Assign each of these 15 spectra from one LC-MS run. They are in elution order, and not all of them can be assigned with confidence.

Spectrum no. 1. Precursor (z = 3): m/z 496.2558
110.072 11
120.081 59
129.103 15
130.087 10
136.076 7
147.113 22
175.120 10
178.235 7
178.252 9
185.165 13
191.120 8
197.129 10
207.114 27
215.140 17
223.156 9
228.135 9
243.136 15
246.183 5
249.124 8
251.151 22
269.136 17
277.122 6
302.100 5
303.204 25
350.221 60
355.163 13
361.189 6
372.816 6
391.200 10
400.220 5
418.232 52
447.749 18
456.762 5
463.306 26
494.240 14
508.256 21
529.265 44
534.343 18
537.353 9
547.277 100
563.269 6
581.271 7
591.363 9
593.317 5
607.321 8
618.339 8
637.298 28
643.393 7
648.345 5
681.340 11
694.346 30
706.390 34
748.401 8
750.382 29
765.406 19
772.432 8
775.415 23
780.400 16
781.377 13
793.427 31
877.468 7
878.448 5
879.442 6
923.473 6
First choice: not identified
Measured neutral mass: 1485.746 Da

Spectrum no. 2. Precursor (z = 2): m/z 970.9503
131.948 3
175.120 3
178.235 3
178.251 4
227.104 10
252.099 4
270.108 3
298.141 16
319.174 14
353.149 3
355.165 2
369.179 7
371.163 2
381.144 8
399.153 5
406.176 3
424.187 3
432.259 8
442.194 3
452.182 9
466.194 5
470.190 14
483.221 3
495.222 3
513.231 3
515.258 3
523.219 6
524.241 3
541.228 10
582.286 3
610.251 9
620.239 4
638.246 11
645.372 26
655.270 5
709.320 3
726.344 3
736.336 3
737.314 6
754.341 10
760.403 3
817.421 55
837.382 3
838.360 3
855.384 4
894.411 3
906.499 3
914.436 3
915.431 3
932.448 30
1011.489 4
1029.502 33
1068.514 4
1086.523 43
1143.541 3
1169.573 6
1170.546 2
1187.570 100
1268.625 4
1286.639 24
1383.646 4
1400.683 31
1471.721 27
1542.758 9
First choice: no reliable match
Measured neutral mass: 1939.886 Da

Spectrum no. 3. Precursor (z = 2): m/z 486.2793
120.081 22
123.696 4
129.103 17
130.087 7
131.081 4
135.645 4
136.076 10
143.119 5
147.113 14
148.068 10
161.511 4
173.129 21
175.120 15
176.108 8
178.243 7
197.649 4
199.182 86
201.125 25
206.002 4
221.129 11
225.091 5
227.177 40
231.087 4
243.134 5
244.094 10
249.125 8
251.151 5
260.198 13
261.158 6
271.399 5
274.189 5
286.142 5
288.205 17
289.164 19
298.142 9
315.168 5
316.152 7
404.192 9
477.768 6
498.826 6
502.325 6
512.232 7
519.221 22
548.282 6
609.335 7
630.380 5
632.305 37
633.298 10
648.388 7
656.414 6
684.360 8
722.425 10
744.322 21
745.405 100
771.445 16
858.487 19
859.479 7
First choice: LLILDDNR, low; alternatively ILILDDNR, low
These differ only by I and L, which have the same mass.
Measured neutral mass: 970.544 Da
Annotation under the best match:
y(1): 175.120
a(2): 199.182
b(2): 227.177
y(2): 289.164
y(3): 404.192
p-NH3++: 477.768
y(4): 519.221
y(5): 632.305

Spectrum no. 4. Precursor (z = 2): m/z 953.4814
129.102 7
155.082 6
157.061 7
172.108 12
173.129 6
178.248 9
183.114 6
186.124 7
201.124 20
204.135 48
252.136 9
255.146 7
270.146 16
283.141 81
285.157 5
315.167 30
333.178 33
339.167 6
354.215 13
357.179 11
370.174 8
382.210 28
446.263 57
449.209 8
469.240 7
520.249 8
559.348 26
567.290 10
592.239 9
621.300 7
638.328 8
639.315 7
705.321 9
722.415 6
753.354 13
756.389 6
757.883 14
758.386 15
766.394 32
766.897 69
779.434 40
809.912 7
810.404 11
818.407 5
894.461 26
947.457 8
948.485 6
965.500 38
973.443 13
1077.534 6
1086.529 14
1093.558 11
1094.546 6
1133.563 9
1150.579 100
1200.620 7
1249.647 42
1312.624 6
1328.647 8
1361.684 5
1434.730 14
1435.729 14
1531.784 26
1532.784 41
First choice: unknown
Measured neutral mass: 1904.948 Da

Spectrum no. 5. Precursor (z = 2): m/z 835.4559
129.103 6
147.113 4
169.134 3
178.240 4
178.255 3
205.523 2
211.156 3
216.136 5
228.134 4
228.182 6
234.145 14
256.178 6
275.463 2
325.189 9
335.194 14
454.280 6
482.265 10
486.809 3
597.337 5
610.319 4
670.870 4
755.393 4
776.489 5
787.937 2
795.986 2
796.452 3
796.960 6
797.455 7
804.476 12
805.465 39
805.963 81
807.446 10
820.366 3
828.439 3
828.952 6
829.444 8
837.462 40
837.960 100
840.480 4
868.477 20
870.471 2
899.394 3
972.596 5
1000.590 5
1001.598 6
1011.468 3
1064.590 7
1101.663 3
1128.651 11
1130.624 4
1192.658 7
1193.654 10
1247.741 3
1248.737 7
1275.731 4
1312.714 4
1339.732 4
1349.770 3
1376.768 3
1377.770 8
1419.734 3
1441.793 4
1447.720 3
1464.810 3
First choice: no peptide assigned
Measured neutral mass: 1668.897 Da

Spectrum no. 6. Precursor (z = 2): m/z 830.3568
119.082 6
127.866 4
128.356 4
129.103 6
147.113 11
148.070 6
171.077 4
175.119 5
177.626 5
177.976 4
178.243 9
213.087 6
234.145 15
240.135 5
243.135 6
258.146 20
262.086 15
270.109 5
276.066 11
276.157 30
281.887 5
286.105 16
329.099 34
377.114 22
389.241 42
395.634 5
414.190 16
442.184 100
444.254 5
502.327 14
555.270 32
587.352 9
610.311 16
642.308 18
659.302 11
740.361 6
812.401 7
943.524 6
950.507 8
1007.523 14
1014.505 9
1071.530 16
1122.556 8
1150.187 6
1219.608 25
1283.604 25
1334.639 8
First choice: unidentified
Measured neutral mass: 1658.699 Da

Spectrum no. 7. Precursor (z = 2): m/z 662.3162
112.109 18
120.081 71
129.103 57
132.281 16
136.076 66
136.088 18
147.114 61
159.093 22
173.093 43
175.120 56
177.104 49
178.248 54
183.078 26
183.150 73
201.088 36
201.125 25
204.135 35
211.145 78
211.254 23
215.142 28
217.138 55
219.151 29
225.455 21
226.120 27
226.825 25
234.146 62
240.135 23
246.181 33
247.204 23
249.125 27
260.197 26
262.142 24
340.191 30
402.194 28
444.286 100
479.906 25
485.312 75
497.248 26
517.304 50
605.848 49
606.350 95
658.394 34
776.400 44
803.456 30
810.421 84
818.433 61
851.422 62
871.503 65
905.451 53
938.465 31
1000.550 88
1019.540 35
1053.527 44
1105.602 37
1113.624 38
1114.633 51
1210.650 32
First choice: EAAFEC[Carbamidomethyl]VAEIGK, fairly high
Elemental formula: C57H90N14O20S | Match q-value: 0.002 | Species: Caenorhabditis elegans | Measured neutral mass: 1322.618 Da
Annotation:
imm F: 120.081
y(1)-H2O: 129.103
y(1): 147.114
a(2): 173.093
b(2)-H2O: 183.078
b(2): 201.088
y(2): 204.135
y(5): 517.304
y(7): 776.400
y(8): 905.451

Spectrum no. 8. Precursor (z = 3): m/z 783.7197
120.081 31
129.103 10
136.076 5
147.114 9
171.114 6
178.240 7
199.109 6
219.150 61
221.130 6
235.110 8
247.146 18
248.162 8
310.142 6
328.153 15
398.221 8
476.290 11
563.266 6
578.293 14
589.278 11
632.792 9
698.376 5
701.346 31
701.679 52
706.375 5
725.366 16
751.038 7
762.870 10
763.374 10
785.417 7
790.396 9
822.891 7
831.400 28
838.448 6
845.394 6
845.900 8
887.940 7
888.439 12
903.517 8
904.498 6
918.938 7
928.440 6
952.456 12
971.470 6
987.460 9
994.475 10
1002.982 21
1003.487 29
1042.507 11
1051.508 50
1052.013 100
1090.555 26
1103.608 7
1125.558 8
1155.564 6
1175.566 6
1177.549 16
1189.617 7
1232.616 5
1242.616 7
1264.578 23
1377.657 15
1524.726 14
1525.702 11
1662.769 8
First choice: unknown
Measured neutral mass: 2348.137 Da

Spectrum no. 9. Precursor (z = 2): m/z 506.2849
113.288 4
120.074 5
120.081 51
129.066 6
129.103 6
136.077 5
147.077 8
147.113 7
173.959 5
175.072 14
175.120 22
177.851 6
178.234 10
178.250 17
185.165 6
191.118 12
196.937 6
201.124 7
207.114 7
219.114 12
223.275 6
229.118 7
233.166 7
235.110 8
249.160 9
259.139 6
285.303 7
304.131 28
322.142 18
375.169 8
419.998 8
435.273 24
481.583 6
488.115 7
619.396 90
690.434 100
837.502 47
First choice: SSFALALFR, fairly high
Elemental formula: C48H74N12O12 | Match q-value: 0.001 | Species: Caenorhabditis elegans | Measured neutral mass: 1010.555 Da
Annotation:
imm F: 120.081
a(2): 147.077
b(2): 175.072
y(1): 175.120
FA-CO internal: 191.118
SF-CO internal: 207.114
FA internal: 219.114
SF internal: 235.110
b(3)-H2O: 304.131
b(3): 322.142
b(4)-H2O: 375.169
y(3): 435.273
y(5): 619.396
y(6): 690.434
y(7): 837.502

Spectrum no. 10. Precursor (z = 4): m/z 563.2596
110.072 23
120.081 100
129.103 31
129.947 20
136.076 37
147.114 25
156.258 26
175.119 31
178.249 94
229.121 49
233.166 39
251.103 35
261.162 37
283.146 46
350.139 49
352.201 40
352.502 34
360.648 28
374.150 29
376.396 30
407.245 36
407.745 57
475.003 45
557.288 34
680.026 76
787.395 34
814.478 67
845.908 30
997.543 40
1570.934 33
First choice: unassigned
Measured neutral mass: 2249.009 Da

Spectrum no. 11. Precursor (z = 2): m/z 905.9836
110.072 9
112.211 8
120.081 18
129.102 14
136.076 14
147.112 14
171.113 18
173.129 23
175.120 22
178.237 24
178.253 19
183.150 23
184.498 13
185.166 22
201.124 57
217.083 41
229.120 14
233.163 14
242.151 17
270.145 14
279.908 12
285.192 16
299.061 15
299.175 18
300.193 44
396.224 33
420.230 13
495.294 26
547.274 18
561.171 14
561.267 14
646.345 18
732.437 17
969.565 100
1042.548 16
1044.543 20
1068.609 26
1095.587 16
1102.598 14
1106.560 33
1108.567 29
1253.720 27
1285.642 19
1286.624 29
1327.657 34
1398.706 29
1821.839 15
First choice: SLVLAGVQSFYVVDDAK, fairly high
Elemental formula: C83H131N19O26 | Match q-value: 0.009 | Species: Caenorhabditis elegans | Measured neutral mass: 1809.953 Da
Annotation:
imm F: 120.081
y(1)-H2O: 129.102
imm Y: 136.076
y(1): 147.112
a(2): 173.129
b(2): 201.124
LAG internal: 242.151
b(3): 300.193
y(5): 547.274
y(6): 646.345
y(12): 1327.657
y(13): 1398.706

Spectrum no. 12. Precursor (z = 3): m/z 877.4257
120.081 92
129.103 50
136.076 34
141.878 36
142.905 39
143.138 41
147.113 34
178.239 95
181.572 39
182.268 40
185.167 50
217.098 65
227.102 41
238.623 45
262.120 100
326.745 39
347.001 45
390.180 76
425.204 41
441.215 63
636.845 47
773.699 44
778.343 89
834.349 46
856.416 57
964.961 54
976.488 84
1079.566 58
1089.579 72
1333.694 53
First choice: FNQLEAFTAEFNEISKEDQIEK, low
Measured neutral mass: 2629.255 Da
Annotation:
imm F: 120.081
y(1)-H2O: 129.103
y(1): 147.113
b(2): 262.120
b(3): 390.180
y(8): 976.488
y(9): 1089.579

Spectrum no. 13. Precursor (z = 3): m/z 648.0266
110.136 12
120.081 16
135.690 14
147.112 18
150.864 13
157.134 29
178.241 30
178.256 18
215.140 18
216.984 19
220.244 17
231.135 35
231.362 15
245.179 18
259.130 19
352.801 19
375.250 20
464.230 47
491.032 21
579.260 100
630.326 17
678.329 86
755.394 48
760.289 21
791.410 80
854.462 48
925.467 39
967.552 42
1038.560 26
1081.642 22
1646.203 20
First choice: no confident match
Measured neutral mass: 1941.058 Da

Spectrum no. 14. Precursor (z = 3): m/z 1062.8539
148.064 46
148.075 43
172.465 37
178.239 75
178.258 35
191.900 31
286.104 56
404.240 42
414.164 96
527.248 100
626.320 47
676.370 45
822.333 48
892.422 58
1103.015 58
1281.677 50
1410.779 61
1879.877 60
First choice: not identified
Measured neutral mass: 3185.540 Da

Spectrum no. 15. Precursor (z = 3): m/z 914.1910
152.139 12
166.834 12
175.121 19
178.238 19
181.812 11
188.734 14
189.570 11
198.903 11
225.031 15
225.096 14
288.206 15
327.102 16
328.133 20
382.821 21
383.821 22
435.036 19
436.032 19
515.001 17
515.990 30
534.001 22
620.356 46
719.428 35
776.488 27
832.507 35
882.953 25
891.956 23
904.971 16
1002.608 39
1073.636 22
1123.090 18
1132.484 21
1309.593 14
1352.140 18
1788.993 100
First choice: LSTLGLTLANIDLVNEAGILVGQFLR, fairly high
Elemental formula: C124H210N32O37 | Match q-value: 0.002 | Species: Caenorhabditis elegans | Measured neutral mass: 2739.551 Da
Annotation:
y(1): 175.121
y(2): 288.206
y(5): 620.356
y(6): 719.428
y(7): 832.507
y(9): 1002.608
y(10): 1073.636

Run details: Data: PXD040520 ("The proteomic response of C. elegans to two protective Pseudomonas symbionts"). Derived from Caenorhabditis elegans. Sample conditions: material: whole body; genotype: wild type; treatment: Pseudomonas lurida MYb11; time: 12 h post L4 (young adult); medium: peptone-free medium plates. The digesting enzyme was trypsin. Mass spectrometer Orbitrap Fusion Lumos, fragmentation HCD.